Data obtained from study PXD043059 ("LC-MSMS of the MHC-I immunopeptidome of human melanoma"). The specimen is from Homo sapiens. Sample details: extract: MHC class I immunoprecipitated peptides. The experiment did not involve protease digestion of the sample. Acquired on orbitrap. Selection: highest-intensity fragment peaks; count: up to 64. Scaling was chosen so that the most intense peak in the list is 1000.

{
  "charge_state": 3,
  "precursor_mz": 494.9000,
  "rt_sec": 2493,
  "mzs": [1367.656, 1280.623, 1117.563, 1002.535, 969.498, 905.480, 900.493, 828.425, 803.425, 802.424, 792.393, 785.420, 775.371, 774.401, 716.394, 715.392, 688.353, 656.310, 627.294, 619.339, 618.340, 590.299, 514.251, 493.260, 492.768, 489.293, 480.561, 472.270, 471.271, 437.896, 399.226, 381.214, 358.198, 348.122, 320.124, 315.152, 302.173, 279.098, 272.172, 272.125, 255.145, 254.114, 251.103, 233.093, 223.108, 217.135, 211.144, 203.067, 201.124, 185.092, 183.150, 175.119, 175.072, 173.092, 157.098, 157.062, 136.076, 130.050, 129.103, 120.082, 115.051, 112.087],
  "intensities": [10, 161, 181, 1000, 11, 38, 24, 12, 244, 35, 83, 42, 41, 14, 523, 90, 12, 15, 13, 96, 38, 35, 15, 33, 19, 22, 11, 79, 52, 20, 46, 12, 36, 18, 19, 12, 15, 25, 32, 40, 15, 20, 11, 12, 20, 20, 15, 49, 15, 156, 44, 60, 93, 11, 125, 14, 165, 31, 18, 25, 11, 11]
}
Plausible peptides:
1) DSYDPISTDASRR	99%
Error: +2.4 ppm
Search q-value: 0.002
Fragment assignments:
112.087 → imm(R-NH3)
136.076 → imm(Y)
175.072 → a2
175.119 → y1
183.150 → internal PI-CO
201.124 → internal IS
203.067 → b2
211.144 → internal PI
223.108 → internal SY-CO
233.093 → internal SY-H2O
251.103 → internal SY
279.098 → internal YD
302.173 → internal IST
348.122 → b3-H2O
399.226 → internal PIST
489.293 → y4
492.768 → y9-H2O++
493.260 → y9-NH3++
514.251 → internal PISTD
775.371 → y7-NH3
792.393 → y7
905.480 → y8
1002.535 → y9
1117.563 → y10
1280.623 → y11
1367.656 → y12